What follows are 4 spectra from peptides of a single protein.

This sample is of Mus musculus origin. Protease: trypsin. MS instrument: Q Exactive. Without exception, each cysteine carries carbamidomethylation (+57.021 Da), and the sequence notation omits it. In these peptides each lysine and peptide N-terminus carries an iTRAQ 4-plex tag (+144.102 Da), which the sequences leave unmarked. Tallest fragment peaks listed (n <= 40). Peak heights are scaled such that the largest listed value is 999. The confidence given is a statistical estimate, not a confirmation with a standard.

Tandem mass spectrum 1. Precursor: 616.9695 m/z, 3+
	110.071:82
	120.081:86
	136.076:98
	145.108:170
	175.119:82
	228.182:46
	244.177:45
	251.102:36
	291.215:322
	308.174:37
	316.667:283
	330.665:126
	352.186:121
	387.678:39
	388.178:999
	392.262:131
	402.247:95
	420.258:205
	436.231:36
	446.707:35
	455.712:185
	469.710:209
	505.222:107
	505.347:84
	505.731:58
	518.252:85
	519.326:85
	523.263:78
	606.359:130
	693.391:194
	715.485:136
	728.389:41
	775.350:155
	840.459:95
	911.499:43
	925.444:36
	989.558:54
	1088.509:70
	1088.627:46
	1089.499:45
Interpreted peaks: 291.22 y1+, 420.26 y2+, 519.33 y3+, 606.36 y4+, 693.39 y5+, 840.46 y6+, 911.50 y7+, 308.17 b1+, 436.23 b2+, 523.26 b3+, 330.67 b4++, 775.35 b5+, 388.18 b5++, 469.71 b6++, 402.25 y2-H2O+, 110.07 Imm-H, 120.08 Imm-F, 136.08 Imm-Y, 145.11 whole tag
Proposed sequence: YQSHDYAFSSVEK
How sure: 99%

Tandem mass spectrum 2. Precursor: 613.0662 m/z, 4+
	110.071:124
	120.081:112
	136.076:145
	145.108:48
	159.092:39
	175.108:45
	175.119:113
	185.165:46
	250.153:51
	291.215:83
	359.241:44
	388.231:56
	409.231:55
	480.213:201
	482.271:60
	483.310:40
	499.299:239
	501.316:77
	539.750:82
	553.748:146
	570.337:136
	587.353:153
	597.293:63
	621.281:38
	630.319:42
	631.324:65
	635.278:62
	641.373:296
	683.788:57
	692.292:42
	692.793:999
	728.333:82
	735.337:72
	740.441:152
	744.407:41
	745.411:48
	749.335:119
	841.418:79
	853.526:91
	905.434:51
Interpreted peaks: 175.12 y1+, 499.30 y4+, 250.15 y4++, 570.34 y5+, 641.37 y6+, 740.44 y7+, 853.53 y8+, 480.21 b8++, 553.75 b9++, 635.28 b10++, 692.79 b11++, 749.34 b12++, 482.27 y4-NH3+, 683.79 b11-H2O++, 110.07 Imm-H, 120.08 Imm-F, 136.08 Imm-Y, 145.11 whole tag
Proposed sequence: TGSETHSDFYDIVLVAAPLNR
How sure: 99%

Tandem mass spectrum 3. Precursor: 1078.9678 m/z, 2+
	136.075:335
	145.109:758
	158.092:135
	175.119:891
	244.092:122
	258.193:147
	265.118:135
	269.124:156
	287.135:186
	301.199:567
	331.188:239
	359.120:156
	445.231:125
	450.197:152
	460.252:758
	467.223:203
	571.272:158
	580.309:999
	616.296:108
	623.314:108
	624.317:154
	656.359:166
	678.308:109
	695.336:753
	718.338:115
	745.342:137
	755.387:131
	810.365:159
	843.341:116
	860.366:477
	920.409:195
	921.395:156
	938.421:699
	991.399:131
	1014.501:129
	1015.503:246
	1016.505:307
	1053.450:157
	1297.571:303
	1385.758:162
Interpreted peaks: 175.12 y1+, 467.22 y3+, 580.31 y4+, 695.34 y5+, 810.37 y6+, 938.42 y7+, 1053.45 y8+, 1297.57 y10+, 331.19 b1+, 445.23 b2+, 616.30 b4+, 745.34 b5+, 860.37 b6+, 991.40 b7+, 158.09 y1-NH3+, 287.14 y2-NH3+, 450.20 y3-NH3+, 678.31 y5-NH3+, 920.41 y7-H2O+, 921.40 y7-NH3+, 843.34 b6-NH3+, 244.09 int(NE), 359.12 int(NED), 136.08 Imm-Y, 145.11 whole tag
Proposed sequence: WNGNEDMIDQDDLYER
How sure: 99%

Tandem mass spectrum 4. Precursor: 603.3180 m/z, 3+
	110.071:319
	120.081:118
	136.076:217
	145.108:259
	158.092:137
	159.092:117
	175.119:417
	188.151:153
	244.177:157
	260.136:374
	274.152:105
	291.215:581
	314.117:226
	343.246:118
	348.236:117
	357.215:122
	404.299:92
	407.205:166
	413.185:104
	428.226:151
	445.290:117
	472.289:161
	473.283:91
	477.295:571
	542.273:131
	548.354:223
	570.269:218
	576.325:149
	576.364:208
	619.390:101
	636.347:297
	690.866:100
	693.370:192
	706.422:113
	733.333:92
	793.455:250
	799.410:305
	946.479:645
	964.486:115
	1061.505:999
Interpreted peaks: 291.22 y1+, 477.30 y2+, 576.36 y3+, 357.22 y4++, 690.87 y11++, 274.15 b1+, 428.23 b3+, 693.37 b6+, 964.49 b9+, 946.48 b9-H2O+, 110.07 Imm-H, 159.09 Imm-W, 145.11 whole tag
Proposed sequence: EGPPPAVDGMHVWK
How sure: 99%

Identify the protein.
Prenylcysteine oxidase 1 (Pcyox1, Q9CQF9).

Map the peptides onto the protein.
YQSHDYAFSSVEK (169-181), TGSETHSDFYDIVLVAAPLNR (299-319), EGPPPAVDGMHVWK (393-406), WNGNEDMIDQDDLYER (485-500).

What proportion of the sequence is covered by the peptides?
Covered residues: 64/505 (13%).